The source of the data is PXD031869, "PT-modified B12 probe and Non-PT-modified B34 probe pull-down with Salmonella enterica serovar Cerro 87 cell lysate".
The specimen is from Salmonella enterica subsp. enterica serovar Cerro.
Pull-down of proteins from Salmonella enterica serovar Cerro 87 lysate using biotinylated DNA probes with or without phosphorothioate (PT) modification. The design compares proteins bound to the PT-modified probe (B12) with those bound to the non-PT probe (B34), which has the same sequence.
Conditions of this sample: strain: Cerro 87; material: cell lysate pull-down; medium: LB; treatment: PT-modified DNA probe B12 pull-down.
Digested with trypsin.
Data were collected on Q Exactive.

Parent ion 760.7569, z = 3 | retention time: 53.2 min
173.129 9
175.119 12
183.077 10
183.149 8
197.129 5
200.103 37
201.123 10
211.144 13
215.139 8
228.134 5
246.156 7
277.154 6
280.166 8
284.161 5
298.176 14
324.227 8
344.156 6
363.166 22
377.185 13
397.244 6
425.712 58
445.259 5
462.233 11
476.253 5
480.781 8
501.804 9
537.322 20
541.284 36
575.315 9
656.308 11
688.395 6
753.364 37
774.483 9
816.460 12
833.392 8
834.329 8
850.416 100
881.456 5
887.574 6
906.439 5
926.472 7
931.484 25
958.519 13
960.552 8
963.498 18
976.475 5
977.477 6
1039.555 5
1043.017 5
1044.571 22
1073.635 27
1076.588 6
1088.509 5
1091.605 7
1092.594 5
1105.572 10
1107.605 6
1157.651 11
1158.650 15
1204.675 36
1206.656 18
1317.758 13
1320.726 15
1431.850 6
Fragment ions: 850.42 is y7 | 425.71 is y7²⁺ | 753.36 is y6 | 1204.68 is b11 | 541.28 is y4 | 1073.64 is b10 | 1044.57 is b19-H2O²⁺ | 537.32 is b10²⁺ | 963.50 is y8 | 1317.76 is b12 | 377.19 is y6²⁺ | 211.14 is b2 | 175.12 is y1 | 656.31 is y5 | 201.12 is internal LS | 501.80 is b9²⁺ | 173.13 is internal LS-CO | 774.48 is b7 | 833.39 is y7-NH3 | 183.15 is a2 | 324.23 is b3 | 887.57 is b8 | 1076.59 is y9
Candidate sequences:
- LPLLLSHIDAMILPPDHTQR (50%)
- LPLLLSHIDAMLLPPDHTQR (50%)
The I/L forms fit the peaks equally well.
Likely co-fragmented peptide: AQYLIDQLLSEAR/2 at m/z 760.41, with 200.10 is b2 | 246.16 is y2 | 363.17 is b3 | 462.23 is y4 | 476.25 is b4 | 575.32 is y5 | 688.40 is y6 | 816.46 is y7 | 931.48 is y8 | 1157.65 is y10